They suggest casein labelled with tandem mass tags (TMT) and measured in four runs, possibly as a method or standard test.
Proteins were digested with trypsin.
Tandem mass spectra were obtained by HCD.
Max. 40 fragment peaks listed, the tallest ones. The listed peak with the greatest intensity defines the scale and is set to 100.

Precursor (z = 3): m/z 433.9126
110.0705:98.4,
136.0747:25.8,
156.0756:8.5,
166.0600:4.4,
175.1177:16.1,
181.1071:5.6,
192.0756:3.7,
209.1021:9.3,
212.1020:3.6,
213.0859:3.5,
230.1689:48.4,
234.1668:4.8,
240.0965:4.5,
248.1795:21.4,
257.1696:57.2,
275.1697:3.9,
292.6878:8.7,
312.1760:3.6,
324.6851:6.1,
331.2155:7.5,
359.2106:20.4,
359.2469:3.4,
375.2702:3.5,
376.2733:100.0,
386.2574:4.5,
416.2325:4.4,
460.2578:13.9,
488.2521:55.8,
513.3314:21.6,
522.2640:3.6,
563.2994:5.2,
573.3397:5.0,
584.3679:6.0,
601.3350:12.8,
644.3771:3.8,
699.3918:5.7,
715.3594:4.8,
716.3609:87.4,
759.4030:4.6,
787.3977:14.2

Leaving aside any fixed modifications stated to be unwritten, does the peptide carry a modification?
Yes (a TMT 6/10/11-plex tag on the N-terminus and a TMT 6/10/11-plex tag on K7).

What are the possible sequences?
[+229.1629]-EEIDAHK[+229.1629] (confidence 0.99)

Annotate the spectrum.
  110.0705 imm H
  181.1071 int(AH-CO)
  209.1021 int(AH)
  230.1689 tag ion
  257.1696 y2 2+
  292.6878 y3 2+
  331.2155 a1
  359.2106 b1
  359.2469 y1-NH3
  376.2733 y1
  460.2578 a2
  488.2521 b2
  513.3314 y2
  573.3397 a3
  584.3679 y3
  601.3350 b3
  699.3918 y4
  716.3609 b4
  759.4030 a5
  787.3977 b5

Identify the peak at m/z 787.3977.
The peak at m/z 787.3977 comes from b5, that is, the first 5 residues (EEIDA), charge 1+.

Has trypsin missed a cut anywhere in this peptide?
None present.

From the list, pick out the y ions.
y1, y2, y3 and y4.